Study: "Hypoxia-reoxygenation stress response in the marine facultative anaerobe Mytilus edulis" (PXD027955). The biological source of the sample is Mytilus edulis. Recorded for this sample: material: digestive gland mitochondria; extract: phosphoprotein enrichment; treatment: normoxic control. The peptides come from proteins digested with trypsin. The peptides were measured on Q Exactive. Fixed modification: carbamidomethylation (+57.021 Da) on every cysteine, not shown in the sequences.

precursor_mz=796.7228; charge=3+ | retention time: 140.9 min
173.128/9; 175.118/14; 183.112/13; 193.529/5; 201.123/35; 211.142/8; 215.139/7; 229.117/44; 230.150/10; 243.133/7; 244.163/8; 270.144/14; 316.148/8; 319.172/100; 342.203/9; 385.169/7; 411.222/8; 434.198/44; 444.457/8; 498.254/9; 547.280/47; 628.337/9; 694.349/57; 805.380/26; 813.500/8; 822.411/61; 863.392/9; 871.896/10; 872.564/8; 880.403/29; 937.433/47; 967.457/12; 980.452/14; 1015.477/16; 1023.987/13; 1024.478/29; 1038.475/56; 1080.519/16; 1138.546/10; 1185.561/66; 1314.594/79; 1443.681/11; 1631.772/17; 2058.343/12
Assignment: LDLSSLESTKEFTDQFIDSGR, 99%
PTMs: none; Chemical formula: C103H162N26O39; Calculated mass: 2387.1492 Da; Share of listed intensity explained: 81%; Cleavages seen: 14 of 20; Measured neutral mass: 2387.147 Da
Peak assignments: y(1) at 175.118, y(3) at 319.172, y(4) at 434.198, y(5) at 547.280, y(6) at 694.349, y(7) at 822.411, y(8) at 937.433, y(9) at 1038.475, y(10) at 1185.561, y(11) at 1314.594, y(15)(2+) at 880.403, y(17)(2+) at 980.452, y(18)(2+) at 1023.987, y(19)(2+) at 1080.519, b(2) at 229.117, b(3) at 342.203, y(7)-NH3 at 805.380, y(15)-NH3(2+) at 871.896, y(18)-NH3(2+) at 1015.477, b(4)-H2O at 411.222, b(5)-H2O at 498.254, a(2) at 201.123, internal LE-CO at 215.139, internal TK at 230.150, internal LE at 243.133, internal DLS at 316.148